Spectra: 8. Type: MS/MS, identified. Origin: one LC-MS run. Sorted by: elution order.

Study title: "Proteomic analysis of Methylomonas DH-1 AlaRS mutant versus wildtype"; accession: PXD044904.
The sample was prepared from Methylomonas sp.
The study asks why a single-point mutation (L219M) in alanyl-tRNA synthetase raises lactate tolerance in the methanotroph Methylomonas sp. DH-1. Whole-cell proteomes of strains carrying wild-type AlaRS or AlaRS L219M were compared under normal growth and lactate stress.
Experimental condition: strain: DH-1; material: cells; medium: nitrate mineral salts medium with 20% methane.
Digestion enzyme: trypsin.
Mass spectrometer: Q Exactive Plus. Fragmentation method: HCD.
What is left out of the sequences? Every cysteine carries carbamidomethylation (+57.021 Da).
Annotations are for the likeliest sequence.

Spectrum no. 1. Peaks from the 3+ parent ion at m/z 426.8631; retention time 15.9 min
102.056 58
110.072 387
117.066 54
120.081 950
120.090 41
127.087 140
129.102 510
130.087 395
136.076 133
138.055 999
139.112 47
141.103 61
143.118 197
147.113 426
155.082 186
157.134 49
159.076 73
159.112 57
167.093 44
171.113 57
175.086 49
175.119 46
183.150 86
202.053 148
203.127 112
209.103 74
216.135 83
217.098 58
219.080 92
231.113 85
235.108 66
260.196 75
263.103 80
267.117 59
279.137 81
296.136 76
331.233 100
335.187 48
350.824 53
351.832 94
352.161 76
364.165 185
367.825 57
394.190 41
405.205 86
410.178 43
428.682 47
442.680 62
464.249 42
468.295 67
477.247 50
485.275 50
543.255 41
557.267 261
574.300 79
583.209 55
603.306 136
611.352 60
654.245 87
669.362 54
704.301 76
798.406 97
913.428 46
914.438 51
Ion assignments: 147.11 (y1+ +K), 260.20 (y2+ +I), 331.23 (y3+ +A), 468.30 (y4+ +H), 669.36 (y6+ +NS), 335.19 (y6++), 798.41 (y7+ +E), 913.43 (y8+ +D), 219.08 (b2+ +AM(ox)), 129.10 (y1-H2O+), 130.09 (y1-NH3+), 155.08 (b2-CH4SO+), 296.14 (int(SHA)), 410.18 (int(NSHA)), 102.06 (E immonium), 110.07 (H immonium), 120.08 (F immonium), 914.44 (y8+ isotope)
Rank 1: AM(ox)FDENSHAIK (99%)
Measured neutral mass: 1277.567 Da; Order not shown by the fragments: A1-M2, N6-S7

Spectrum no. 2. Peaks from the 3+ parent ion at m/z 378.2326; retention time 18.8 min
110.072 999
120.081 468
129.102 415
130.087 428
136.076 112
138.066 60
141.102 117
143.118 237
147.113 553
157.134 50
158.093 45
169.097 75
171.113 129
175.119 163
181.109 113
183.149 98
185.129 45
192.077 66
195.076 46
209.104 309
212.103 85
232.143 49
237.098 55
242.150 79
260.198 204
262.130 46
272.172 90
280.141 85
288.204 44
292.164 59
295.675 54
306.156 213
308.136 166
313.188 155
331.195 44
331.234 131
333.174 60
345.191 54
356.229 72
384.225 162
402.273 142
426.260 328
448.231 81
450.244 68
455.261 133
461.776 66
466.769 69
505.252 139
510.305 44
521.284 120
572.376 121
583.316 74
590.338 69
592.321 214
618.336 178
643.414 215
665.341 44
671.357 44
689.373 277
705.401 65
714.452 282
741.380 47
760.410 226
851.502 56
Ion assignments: 147.11 (y1+ +K), 260.20 (y2+ +I), 331.23 (y3+ +A), 402.27 (y4+ +A), 572.38 (y6+ +GL), 643.41 (y7+ +A), 714.45 (y8+ +A), 851.50 (y9+ +H), 426.26 (y9++), 461.78 (y10++ +A), 510.31 (y11++ +P), 618.34 (b7+), 129.10 (y1-H2O+), 130.09 (y1-NH3+), 183.15 (a2+), 590.34 (a7+), 141.10 (int(PA-CO)), 143.12 (int(GL-CO)), 157.13 (int(LA-CO)), 169.10 (int(PA)), 171.11 (int(GL)), 181.11 (int(AH-CO)), 185.13 (int(LA)), 209.10 (int(AH)), 242.15 (int(AGL)), 280.14 (int(AHA)), 306.16 (int(PAH)), 313.19 (int(AAGL)), 448.23 (int(PAHAA)), 505.25 (int(PAHAAG)), 110.07 (H immonium)
Rank 1: IPAHAAGLAAIK (99%)
Measured neutral mass: 1131.676 Da; Order not shown by the fragments: none

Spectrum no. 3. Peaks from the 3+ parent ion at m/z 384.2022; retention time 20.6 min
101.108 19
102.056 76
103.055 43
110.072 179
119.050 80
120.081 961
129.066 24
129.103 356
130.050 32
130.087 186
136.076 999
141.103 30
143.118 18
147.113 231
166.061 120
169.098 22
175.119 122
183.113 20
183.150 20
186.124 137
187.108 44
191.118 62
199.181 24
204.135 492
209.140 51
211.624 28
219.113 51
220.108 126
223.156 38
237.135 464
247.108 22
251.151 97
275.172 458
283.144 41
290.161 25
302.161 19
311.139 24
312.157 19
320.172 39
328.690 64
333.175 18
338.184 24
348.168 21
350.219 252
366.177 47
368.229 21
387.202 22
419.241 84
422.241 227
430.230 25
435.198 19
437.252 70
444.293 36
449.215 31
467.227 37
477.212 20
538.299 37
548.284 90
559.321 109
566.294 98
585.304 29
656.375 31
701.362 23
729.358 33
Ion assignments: 147.11 (y1+ +K), 204.14 (y2+ +G), 275.17 (y3+ +A), 422.24 (y4+ +F), 211.62 (y4++), 585.30 (y5+ +Y), 237.14 (b2+ +VH), 350.22 (b3+ +L), 437.25 (b4+ +S), 566.29 (b5+ +E), 729.36 (b6+ +Y), 129.10 (y1-H2O+), 130.09 (y1-NH3+), 186.12 (y2-H2O+), 187.11 (y2-NH3+), 419.24 (b4-H2O+), 548.28 (b5-H2O+), 209.14 (a2+), 538.30 (a5+), 701.36 (a6+), 129.07 (int(AG)), 191.12 (int(FA-CO)), 219.11 (int(FA)), 223.16 (int(HL-CO)), 251.15 (int(HL)), 283.14 (int(YF-CO)), 311.14 (int(YF)), 320.17 (int(HLS-H2O)), 338.18 (int(HLS)), 467.23 (int(HLSE)), 101.11 (K immonium), 102.06 (E immonium), 110.07 (H immonium), 120.08 (F immonium), 136.08 (Y immonium)
Rank 1: VHLSEYFAGK (99%)
Measured neutral mass: 1149.585 Da; Order not shown by the fragments: V1-H2

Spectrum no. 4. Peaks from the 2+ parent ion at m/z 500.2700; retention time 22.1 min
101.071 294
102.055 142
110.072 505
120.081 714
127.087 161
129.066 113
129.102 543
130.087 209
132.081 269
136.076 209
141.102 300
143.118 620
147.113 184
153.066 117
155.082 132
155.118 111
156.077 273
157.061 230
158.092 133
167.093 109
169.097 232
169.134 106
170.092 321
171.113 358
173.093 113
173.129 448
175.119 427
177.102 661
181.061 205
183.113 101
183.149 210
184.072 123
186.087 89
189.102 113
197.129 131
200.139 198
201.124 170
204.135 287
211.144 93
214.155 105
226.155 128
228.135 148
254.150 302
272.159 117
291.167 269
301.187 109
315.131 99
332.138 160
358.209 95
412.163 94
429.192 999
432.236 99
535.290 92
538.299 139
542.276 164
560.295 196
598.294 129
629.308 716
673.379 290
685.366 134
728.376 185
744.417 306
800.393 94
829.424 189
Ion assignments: 175.12 (y1+ +R), 432.24 (y3+ +AW), 560.30 (y4+ +Q), 673.38 (y5+ +L), 744.42 (y6+ +A), 158.09 (y1-NH3+), 228.14 (a3+), 101.07 (Q immonium)
Rank 1: TGPALQAWR (90%)
Measured neutral mass: 998.525 Da; Order not shown by the fragments: T1-P3, A7-W8

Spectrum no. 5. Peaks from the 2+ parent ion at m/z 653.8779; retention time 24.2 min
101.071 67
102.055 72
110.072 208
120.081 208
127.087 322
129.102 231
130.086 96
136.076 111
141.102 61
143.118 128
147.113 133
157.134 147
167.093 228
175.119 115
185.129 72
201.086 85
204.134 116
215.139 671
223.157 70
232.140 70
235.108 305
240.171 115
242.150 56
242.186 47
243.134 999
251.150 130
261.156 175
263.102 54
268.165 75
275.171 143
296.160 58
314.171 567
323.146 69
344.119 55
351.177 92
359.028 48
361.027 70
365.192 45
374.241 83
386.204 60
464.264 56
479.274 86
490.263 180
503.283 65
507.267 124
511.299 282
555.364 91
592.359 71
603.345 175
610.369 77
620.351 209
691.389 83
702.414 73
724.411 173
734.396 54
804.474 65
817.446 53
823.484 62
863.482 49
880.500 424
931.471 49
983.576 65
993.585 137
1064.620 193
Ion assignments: 147.11 (y1+ +K), 261.16 (y2+ +N), 374.24 (y3+ +L), 511.30 (y4+ +H), 610.37 (y5+ +V), 724.41 (y6+ +N), 823.48 (y7+ +V), 880.50 (y8+ +G), 993.59 (y9+ +L), 1064.62 (y10+ +A), 243.13 (b2+ +IE), 314.17 (b3+ +A), 129.10 (y1-H2O+), 130.09 (y1-NH3+), 863.48 (y8-NH3+), 296.16 (b3-H2O+), 215.14 (a2+), 157.13 (int(AL-CO)), 185.13 (int(AL)), 201.09 (int(EA)), 223.16 (int(HL-CO)), 242.15 (int(ALG)), 251.15 (int(HL)), 351.18 (int(NVH)), 365.19 (int(HLN)), 464.26 (int(NVHL)), 102.06 (E immonium), 110.07 (H immonium)
Rank 1: IEALGVNVHLNK (99%)
Measured neutral mass: 1305.741 Da; Order not shown by the fragments: I1-E2

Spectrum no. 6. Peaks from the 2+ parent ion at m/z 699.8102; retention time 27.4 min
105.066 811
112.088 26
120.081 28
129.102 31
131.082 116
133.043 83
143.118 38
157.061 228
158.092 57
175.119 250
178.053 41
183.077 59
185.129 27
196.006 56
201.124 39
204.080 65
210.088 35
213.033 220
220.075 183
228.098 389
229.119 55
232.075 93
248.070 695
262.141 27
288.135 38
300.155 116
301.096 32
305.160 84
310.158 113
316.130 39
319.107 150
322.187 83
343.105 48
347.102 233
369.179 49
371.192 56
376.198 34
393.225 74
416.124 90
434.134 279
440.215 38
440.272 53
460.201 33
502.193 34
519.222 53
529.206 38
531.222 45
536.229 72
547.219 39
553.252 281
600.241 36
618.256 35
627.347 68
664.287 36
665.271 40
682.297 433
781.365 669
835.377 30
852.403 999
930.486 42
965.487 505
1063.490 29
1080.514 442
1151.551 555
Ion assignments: 175.12 (y1+ +R), 322.19 (y2+ +F), 393.23 (y3+ +A), 553.25 (y4+ +C), 682.30 (y5+ +E), 781.37 (y6+ +V), 852.40 (y7+ +A), 965.49 (y8+ +L), 1080.51 (y9+ +D), 1151.55 (y10+ +A), 248.07 (b2+ +SC), 319.11 (b3+ +A), 434.13 (b4+ +D), 547.22 (b5+ +L), 618.26 (b6+ +A), 158.09 (y1-NH3+), 305.16 (y2-NH3+), 376.20 (y3-NH3+), 536.23 (y4-NH3+), 664.29 (y5-H2O+), 665.27 (y5-NH3+), 835.38 (y7-NH3+), 1063.49 (y9-NH3+), 301.10 (b3-H2O+), 416.12 (b4-H2O+), 529.21 (b5-H2O+), 600.24 (b6-H2O+), 220.08 (a2+), 519.22 (a5+), 185.13 (int(LA)), 201.12 (int(DL-CO)), 204.08 (int(CA-CO)), 229.12 (int(DL)), 232.08 (int(CA)), 300.16 (int(ADL)), 347.10 (int(CAD)), 371.19 (int(ADLA)), 112.09 (R-NH3 immonium), 120.08 (F immonium), 133.04 (C(cam) immonium)
Rank 1: SCADLAVECAFR (99%)
Measured neutral mass: 1397.606 Da; Order not shown by the fragments: S1-C2

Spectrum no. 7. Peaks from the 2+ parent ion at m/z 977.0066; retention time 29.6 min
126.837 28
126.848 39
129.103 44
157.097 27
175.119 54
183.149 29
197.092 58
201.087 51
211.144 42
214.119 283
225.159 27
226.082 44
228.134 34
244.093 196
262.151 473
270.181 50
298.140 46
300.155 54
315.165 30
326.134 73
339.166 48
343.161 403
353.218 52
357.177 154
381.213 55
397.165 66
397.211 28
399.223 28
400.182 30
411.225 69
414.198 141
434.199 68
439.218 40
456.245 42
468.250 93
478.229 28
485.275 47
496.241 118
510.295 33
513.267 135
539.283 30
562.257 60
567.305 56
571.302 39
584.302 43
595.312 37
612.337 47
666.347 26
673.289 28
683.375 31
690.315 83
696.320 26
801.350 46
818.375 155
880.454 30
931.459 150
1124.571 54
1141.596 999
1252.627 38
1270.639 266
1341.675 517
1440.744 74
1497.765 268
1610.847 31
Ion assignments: 175.12 (y1+ +R), 262.15 (y2+ +S), 434.20 (y4+ +GD), 562.26 (y5+ +Q), 690.32 (y6+ +Q), 818.38 (y7+ +Q), 931.46 (y8+ +I), 1141.60 (y10+ +PI), 571.30 (y10++), 1270.64 (y11+ +E), 1341.68 (y12+ +A), 1440.74 (y13+ +V), 1497.77 (y14+ +G), 1610.85 (y15+ +L), 214.12 (b2+ +VN), 343.16 (b3+ +E), 456.25 (b4+ +L), 513.27 (b5+ +G), 612.34 (b6+ +V), 683.38 (b7+ +A), 673.29 (y6-NH3+), 801.35 (y7-NH3+), 1124.57 (y10-NH3+), 1252.63 (y11-H2O+), 197.09 (b2-NH3+), 326.13 (b3-NH3+), 439.22 (b4-NH3+), 496.24 (b5-NH3+), 595.31 (b6-NH3+), 666.35 (b7-NH3+), 315.17 (a3+), 485.28 (a5+), 129.10 (int(GV-CO)), 157.10 (int(GV)), 183.15 (int(PI-CO)), 201.09 (int(AE)), 211.14 (int(PI)), 226.08 (int(NE-H2O)), 228.13 (int(GVA)), 244.09 (int(NE)), 270.18 (int(LGV)), 298.14 (int(AEP)), 300.16 (int(ELG)), 339.17 (int(NEL-H2O)), 357.18 (int(NEL)), 397.21 (int(VAEP)), 399.22 (int(ELGV)), 411.23 (int(AEPI)), 414.20 (int(NELG))
Rank 1: VNELGVAEPIIQQQGDSR (99%)
Measured neutral mass: 1951.999 Da; Order not shown by the fragments: V1-N2, P9-I10, G15-D16

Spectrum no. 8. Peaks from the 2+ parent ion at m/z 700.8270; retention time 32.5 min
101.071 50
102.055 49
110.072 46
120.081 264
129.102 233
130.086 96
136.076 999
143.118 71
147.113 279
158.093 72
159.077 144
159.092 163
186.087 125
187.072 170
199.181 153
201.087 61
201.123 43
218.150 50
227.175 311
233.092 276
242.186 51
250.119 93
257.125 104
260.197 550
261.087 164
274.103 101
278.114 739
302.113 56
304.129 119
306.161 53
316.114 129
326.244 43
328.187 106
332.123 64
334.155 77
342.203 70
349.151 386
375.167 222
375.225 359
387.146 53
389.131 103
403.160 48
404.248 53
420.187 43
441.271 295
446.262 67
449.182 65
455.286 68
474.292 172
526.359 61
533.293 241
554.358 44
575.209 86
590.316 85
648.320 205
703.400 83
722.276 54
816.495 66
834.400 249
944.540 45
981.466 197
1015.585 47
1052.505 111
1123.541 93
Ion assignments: 147.11 (y1+ +K), 260.20 (y2+ +L), 375.23 (y3+ +D), 446.26 (y4+ +A), 533.29 (y5+ +S), 648.32 (y6+ +D), 834.40 (y7+ +W), 981.47 (y8+ +F), 1052.51 (y9+ +A), 1123.54 (y10+ +A), 278.11 (b2+ +YN), 349.15 (b3+ +A), 420.19 (b4+ +A), 129.10 (y1-H2O+), 130.09 (y1-NH3+), 242.19 (y2-H2O+), 261.09 (b2-NH3+), 332.12 (b3-NH3+), 403.16 (b4-NH3+), 250.12 (a2+), 158.09 (int(NA-CO)), 159.08 (int(SA)), 186.09 (int(NA)), 187.07 (int(AD)), 257.13 (int(NAA)), 274.10 (int(DSA)), 302.11 (int(WD)), 306.16 (int(FW-CO)), 334.16 (int(FW)), 389.13 (int(DSAD)), 449.18 (int(FWD)), 120.08 (F immonium), 136.08 (Y immonium), 159.09 (W immonium)
Rank 1: YNAAFWDSADLK (99%)
Measured neutral mass: 1399.639 Da; Order not shown by the fragments: Y1-N2